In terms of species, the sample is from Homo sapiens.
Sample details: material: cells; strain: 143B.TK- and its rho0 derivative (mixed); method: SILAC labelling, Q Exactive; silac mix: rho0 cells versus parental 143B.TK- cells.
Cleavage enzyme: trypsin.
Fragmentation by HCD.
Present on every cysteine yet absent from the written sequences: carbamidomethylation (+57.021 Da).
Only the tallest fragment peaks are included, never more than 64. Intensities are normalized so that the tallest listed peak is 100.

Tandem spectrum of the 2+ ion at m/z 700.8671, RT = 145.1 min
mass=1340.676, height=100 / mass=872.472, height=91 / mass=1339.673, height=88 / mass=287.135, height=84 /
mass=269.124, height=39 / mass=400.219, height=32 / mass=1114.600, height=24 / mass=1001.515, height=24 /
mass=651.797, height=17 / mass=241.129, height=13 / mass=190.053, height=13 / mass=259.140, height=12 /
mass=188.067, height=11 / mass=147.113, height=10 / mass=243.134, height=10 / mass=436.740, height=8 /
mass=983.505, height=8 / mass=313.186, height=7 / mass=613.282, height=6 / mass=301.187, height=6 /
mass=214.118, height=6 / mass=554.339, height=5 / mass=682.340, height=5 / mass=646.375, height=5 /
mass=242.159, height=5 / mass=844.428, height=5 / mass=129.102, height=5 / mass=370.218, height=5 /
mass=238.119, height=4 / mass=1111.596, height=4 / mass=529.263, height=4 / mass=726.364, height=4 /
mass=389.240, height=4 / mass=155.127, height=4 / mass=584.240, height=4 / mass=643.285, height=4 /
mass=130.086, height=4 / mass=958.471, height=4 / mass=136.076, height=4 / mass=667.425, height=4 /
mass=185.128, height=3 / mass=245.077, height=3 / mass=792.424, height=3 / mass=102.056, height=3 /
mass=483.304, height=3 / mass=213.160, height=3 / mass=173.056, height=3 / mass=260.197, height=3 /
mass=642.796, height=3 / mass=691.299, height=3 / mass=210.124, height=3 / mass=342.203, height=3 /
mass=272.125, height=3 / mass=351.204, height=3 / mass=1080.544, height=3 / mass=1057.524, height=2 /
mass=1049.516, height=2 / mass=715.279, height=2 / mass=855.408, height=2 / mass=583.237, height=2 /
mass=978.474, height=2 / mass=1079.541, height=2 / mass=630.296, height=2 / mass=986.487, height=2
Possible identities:
1. (carb)-GSVLEPEGTVEIK - confident
Modifications: carbamylation on the N-terminus
Precursor error: +0.1 ppm
Source protein: Acetyl-CoA carboxylase 1 (ACACA, Q13085)
Location: 2115-2127
Organism: Homo sapiens
Stretches of unproven order: G1-S2, P6-E7, G8-V10
Interpreted peaks:
imm. E: 102.056
y1-H2O: 129.102
y1-NH3: 130.086
y1: 147.113
b2: 188.067
internal VL: 213.160
internal LE: 243.134
a3: 259.140
y2: 260.197
b3-H2O: 269.124
b3: 287.135
internal VLE: 342.203
y3: 389.240
b4: 400.219
y8^2: 436.740
b5: 529.263
internal PEGTVE: 613.282
y6: 646.375
y8: 872.472
y9-H2O: 983.505
y9: 1001.515
y10: 1114.600